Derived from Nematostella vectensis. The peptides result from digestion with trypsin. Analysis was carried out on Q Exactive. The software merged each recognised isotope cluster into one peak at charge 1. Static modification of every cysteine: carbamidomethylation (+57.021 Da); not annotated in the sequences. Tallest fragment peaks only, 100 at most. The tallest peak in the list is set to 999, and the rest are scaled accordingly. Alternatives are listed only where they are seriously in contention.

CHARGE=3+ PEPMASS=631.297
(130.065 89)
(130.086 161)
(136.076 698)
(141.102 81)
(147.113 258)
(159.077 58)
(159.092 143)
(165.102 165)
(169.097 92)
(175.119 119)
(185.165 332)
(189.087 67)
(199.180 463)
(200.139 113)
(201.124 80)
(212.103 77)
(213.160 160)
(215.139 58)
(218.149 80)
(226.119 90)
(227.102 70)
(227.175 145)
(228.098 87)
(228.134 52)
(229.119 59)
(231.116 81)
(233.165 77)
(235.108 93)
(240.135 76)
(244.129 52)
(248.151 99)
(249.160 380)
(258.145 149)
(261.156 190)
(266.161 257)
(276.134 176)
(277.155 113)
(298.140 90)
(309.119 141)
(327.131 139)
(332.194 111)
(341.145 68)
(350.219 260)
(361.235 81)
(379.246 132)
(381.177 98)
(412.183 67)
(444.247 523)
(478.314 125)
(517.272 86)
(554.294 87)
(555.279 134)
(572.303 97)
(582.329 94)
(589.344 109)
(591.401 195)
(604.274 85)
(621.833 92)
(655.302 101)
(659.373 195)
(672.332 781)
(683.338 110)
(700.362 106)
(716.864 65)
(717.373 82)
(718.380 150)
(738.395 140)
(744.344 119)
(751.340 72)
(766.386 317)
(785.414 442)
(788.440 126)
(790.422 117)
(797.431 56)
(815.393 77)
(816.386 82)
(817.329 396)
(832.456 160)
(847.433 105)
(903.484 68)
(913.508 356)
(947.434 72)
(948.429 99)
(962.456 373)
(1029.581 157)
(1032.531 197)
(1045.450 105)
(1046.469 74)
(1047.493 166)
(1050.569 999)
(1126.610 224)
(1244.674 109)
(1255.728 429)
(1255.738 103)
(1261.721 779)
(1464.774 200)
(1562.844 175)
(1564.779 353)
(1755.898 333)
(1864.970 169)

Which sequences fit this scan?
1. KEEEDWIDFQQPAEK (0.90)
2. KEEEDWIDFQQPEAK (0.05)
These differ by one swap of neighbours.

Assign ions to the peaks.
  130.086 y1-NH3
  147.113 y1
  159.092 Imm-W
  240.135 b2-H2O
  258.145 b2
  444.247 y4
  554.294 y5-H2O
  555.279 y5-NH3
  572.303 y5
  683.338 y6-NH3
  700.362 y6
  744.344 y12-H2O(2+)
  817.329 b6
  847.433 y7
  962.456 y8
  1045.450 b8

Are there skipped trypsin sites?
Count: 1. Location: after K1.